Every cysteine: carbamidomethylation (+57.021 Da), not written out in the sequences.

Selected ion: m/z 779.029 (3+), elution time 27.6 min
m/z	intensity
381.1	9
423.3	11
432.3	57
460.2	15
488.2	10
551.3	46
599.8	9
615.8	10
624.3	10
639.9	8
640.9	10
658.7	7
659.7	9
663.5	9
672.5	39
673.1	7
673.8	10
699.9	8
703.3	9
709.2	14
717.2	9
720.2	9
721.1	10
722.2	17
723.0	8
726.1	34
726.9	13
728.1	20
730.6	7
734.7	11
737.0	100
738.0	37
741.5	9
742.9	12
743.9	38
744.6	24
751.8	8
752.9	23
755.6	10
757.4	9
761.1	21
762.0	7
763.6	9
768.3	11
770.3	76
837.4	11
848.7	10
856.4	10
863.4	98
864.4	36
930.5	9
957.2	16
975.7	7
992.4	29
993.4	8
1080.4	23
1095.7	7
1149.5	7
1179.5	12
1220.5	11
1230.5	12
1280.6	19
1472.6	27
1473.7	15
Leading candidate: AVASHGYGICVDIEPQSQM[+15.9949]EK - high
Modified residues: oxidation on M19; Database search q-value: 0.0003; Observed mass: 2334.065 Da; Order not shown by the fragments: V2-I9, C10-V11, P15-S17, M19-K21
Peaks accounted for:
381.1	9	none
423.3	11	y3
432.3	57	y7 2+
460.2	15	none
488.2	10	none
551.3	46	y4
599.8	9	none
615.8	10	b12 2+
624.3	10	none
639.9	8	none
640.9	10	none
658.7	7	none
659.7	9	none
663.5	9	b13-H2O 2+
672.5	39	b13 2+
673.1	7	none
673.8	10	none
699.9	8	none
703.3	9	none
709.2	14	none
717.2	9	none
720.2	9	none
721.1	10	none
722.2	17	none
723.0	8	none
726.1	34	none
726.9	13	none
728.1	20	b14-H2O 2+
730.6	7	none
734.7	11	none
737.0	100	b14 2+
738.0	37	none
741.5	9	none
742.9	12	none
743.9	38	none
744.6	24	none
751.8	8	none
752.9	23	none
755.6	10	y20 3+
757.4	9	none
761.1	21	none
762.0	7	none
763.6	9	none
768.3	11	none
770.3	76	none
837.4	11	none
848.7	10	none
856.4	10	b9
863.4	98	y7
864.4	36	y7 iso1
930.5	9	none
957.2	16	b18 2+
975.7	7	none
992.4	29	y8
993.4	8	y8 iso1
1080.4	23	none
1095.7	7	none
1149.5	7	none
1179.5	12	none
1220.5	11	y10
1230.5	12	b12
1280.6	19	none
1472.6	27	b14
1473.7	15	b14 iso1

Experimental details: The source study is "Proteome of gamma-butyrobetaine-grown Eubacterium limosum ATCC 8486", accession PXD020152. Derived from Eubacterium limosum. Sample details: strain: ATCC 8486; genome: CP019962.1; material: cells; treatment: gamma-butyrobetaine as growth substrate; dose: 50 mM; medium: defined anaerobic low salt medium. Protease for the digest: trypsin. The mass spectrometer was Orbitrap Fusion. Low-resolution MS/MS; allow 0.5 m/z on fragment masses.